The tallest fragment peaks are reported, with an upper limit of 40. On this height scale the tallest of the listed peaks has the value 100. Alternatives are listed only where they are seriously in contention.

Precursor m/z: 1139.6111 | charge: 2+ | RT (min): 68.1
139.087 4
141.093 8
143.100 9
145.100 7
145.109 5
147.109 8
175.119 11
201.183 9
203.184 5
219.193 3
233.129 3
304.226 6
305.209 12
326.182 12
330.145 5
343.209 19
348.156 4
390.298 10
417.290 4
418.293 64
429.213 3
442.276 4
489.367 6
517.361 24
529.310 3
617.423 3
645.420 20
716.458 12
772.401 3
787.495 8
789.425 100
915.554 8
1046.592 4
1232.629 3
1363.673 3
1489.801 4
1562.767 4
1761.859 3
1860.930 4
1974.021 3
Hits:
#1 (+304.21)-LVQAAQMLQSDPYSVPAR (0.99)
Modifications: an iTRAQ 8-plex tag on the N-terminus
Theoretical neutral mass: 2277.2094 Da
Error: -0.8 ppm
Share of listed intensity explained: 79%
Bond coverage: 12 of 17
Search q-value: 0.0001
From protein: Vinculin (VCL, P18206)
Taxon: Homo sapiens
Observed mass: 2277.208 Da
Order not shown by the fragments: L8-D11, P12-Y13, P16-A17
Explained peaks:
175.12,y1
343.21,y3
442.28,y4
529.31,y5
789.43,y7
1232.63,y11
1363.67,y12
1562.77,y14
1761.86,y16
1860.93,y17
418.29,b1
517.36,b2
645.42,b3
716.46,b4
787.50,b5
915.55,b6
1046.59,b7
1489.80,b11
326.18,y3-NH3
772.40,y7-NH3
390.30,a1
489.37,a2
617.42,a3
330.15,internal-PYS-H2O
348.16,internal-PYS

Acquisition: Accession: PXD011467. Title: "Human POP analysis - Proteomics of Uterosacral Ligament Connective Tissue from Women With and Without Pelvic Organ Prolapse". The biological source of the sample is Homo sapiens. Sample details: material: uterosacral ligament connective tissue. Digest: trypsin. The instrument was Q Exactive.